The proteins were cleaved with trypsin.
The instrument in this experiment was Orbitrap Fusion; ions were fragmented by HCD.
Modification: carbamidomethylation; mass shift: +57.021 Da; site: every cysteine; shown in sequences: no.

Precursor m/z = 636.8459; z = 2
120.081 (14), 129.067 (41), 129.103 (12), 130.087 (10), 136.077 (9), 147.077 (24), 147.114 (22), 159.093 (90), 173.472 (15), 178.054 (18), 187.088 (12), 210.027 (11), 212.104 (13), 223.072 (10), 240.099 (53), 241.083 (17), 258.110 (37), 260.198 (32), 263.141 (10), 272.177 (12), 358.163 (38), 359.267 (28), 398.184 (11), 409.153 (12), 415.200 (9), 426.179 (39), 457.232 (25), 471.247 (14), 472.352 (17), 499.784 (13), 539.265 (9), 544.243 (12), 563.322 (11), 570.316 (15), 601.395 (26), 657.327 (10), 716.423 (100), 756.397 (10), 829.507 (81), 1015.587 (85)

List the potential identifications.
EQWLDEIVLK [high, 99%]

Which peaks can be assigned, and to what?
716.423: y6
159.093: imm W
1015.587: y8
829.507: y7
240.099: b2-H2O
426.179: b3-H2O
358.163: int LDE
258.110: b2
260.198: y2
359.267: y3
601.395: y5
457.232: int DEIV
147.114: y1
241.083: b2-NH3
472.352: y4
471.247: int LDEI
499.784: y8-NH3++
129.103: y1-H2O
544.243: int WLDE
563.322: y9-H2O++
130.087: y1-NH3
539.265: b4-H2O
415.200: int WLD

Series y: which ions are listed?
y1, y2, y3, y4, y5, y6, y7 and y8.